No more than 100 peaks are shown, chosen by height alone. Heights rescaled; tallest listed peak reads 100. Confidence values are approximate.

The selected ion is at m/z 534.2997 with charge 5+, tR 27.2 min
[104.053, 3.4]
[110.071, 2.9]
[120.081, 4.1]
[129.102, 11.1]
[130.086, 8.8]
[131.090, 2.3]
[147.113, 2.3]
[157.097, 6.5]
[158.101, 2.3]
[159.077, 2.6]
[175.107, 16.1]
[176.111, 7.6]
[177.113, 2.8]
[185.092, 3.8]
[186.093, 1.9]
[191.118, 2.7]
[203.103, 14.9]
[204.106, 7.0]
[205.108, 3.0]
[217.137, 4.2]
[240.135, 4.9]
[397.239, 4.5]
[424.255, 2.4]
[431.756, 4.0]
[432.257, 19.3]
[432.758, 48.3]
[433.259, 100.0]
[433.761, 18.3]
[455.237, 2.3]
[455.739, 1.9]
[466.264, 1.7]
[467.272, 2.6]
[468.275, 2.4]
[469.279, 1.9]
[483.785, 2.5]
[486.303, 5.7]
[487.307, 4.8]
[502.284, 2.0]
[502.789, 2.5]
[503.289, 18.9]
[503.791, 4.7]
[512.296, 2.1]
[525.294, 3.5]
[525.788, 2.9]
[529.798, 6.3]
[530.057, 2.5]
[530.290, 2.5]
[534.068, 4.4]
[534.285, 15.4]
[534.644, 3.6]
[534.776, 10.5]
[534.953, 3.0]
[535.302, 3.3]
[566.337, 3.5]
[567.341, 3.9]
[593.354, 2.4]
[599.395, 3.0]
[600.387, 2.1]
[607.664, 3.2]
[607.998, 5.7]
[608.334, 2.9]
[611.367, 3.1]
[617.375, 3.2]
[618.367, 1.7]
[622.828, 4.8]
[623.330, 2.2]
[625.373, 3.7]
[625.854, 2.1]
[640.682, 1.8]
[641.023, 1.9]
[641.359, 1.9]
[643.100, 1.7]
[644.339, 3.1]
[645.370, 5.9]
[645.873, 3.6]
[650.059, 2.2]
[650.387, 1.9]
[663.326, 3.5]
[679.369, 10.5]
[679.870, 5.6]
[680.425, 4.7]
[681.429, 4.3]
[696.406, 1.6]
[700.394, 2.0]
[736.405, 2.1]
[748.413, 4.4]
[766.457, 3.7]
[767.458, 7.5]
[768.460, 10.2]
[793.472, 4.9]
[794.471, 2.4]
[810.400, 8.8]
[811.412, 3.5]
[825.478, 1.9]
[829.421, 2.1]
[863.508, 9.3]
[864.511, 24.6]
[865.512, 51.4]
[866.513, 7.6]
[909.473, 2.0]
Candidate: VPHLGLMVGNMTKPVGDKPALLSHR
Confidence in the match: probable
Mods: none | Monoisotopic mass: 2666.4513 Da | Explained intensity: 9% | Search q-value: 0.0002 | Organism: Akkermansia muciniphila | Neutral mass: 2666.462 Da
Peak assignments:
104.053 → imm(M)
110.071 → imm(H)
397.239 → y7(2+)
424.255 → b8(2+)
512.296 → y4
607.664 → y17(3+)
607.998 → y17(3+) isotope
608.334 → y17(3+) 2nd isotope
617.375 → b6
625.373 → y5
640.682 → y18(3+)
645.370 → y12(2+)
645.873 → y12(2+) isotope
696.406 → y6
748.413 → b7
793.472 → y7
794.471 → y7 isotope

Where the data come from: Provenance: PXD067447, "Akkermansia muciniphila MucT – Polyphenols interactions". The sample was prepared from Akkermansia muciniphila ATCC BAA-835. The protein sample was treated with trypsin for digestion. Fragmentation: HCD; instrument: Orbitrap Exploris 480.